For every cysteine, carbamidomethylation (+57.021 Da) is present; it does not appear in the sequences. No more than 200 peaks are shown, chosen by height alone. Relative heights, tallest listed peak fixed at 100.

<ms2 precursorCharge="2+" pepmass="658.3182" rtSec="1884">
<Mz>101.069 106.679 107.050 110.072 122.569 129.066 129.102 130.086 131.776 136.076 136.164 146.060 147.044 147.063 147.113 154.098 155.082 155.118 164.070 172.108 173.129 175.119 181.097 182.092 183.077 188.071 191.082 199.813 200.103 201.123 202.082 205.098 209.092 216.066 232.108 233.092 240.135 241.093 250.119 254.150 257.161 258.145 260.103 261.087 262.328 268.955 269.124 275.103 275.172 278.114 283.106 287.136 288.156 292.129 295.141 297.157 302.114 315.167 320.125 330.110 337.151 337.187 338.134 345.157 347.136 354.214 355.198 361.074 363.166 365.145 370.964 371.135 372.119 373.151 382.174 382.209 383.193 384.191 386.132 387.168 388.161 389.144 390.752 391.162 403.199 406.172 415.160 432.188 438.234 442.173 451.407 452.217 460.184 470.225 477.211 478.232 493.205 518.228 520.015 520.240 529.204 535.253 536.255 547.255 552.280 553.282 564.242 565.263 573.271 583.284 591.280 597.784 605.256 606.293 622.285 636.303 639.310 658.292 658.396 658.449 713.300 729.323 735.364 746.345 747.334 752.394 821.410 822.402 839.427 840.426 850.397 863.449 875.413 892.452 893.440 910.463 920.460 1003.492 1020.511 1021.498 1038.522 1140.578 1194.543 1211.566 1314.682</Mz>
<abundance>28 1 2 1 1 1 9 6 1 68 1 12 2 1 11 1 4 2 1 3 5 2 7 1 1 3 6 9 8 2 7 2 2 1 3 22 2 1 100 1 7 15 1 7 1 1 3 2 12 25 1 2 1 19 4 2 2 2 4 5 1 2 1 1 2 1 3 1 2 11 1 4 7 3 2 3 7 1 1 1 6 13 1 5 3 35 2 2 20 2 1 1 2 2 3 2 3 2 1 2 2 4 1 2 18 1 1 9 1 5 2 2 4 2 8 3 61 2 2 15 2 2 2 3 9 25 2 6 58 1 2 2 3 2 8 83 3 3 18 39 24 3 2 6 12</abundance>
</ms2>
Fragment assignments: y1 147.11 | y2 275.17 | y3 438.23 | y4 552.28 | y5 639.31 | y6 752.39 | y7 839.43 | y8 910.46 | y9 1038.52 | b2 278.11 | b3 406.17 | b4 477.21 | b5 564.24 | y1-H2O 129.10 | y1-NH3 130.09 | y2-H2O 257.16 | y2-NH3 258.15 | y4-NH3 535.25 | y5-NH3 622.29 | y6-NH3 735.36 | y7-H2O 821.41 | y7-NH3 822.40 | y8-H2O 892.45 | y8-NH3 893.44 | y9-H2O 1020.51 | y9-NH3 1021.50 | b2-H2O 260.10 | b2-NH3 261.09 | b3-H2O 388.16 | b3-NH3 389.14 | b4-NH3 460.18 | b7-H2O 746.35 | b7-NH3 747.33 | a2 250.12 | int. QA-CO 172.11 | int. SI-CO 173.13 | int. QA 200.10 | int. SI 201.12 | int. SN 202.08 | int. QAS-H2O 269.12 | int. QAS 287.14 | int. SIS 288.16 | int. YQ 292.13 | int. ISN-H2O 297.16 | int. ISN 315.17 | int. SNY-H2O 347.14 | int. YQA 363.17 | int. SNY 365.15 | int. ISNY 478.23 | int. SNYQ 493.21 | imm Y 136.08 | y4-NH3 M+1 536.26 | y4 M+1 553.28 | y7 M+1 840.43
Best candidate: NYQASISNYQK 99%
Mods: none
Intensity explained: 73%
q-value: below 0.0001

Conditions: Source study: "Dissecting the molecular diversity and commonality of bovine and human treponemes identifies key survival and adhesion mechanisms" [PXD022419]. The sample: organism: Treponema phagedenis; material: cell pellet. Peptides were produced with trypsin as the protease. Data were collected on Q Exactive.